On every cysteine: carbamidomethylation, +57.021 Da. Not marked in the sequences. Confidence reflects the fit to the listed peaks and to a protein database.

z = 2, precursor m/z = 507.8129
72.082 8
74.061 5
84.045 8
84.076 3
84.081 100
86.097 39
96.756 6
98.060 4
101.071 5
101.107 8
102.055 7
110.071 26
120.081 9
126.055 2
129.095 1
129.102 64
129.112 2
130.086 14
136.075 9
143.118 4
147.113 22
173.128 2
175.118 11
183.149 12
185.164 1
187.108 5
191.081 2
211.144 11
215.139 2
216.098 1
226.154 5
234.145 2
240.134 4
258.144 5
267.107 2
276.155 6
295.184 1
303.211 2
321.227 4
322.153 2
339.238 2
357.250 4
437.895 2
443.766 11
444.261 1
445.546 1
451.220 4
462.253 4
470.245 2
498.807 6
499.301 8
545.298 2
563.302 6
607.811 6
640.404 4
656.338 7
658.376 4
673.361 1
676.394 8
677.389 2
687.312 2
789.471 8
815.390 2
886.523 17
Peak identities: {"147.113": "y1", "276.155": "y2", "462.253": "y4", "563.302": "y5", "789.471": "y7", "886.523": "y8", "443.766": "y8 2+", "226.154": "b2", "339.238": "b3", "640.404": "b6", "129.102": "y1-H2O", "130.086": "y1-NH3", "258.144": "y2-H2O", "545.298": "y5-H2O", "658.376": "y6-H2O", "321.227": "b3-H2O", "101.107": "a1", "498.807": "precursor-H2O 2+", "499.301": "precursor-NH3 2+", "72.082": "imm. V", "74.061": "imm. T", "84.045": "imm. E-H2O", "84.081": "imm. K-NH3", "86.097": "imm. L/I", "102.055": "imm. E"}
Best candidate: KPLLTSVEK
Certainty: high
Modified residues: none; Elemental formula: C46H83N11O14; Error: -0.8 ppm; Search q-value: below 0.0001; Protein match: Cullin family profile domain-containing protein (TRIADDRAFT_24582, B3RTK6); Location: 254-262; Stretches of unproven order: none

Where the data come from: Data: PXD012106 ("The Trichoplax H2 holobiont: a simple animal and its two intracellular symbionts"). The specimen is from Trichoplax sp. H2. Sample details: material: whole animals. For digestion, trypsin was used. Instrument and fragmentation method: Q Exactive, HCD.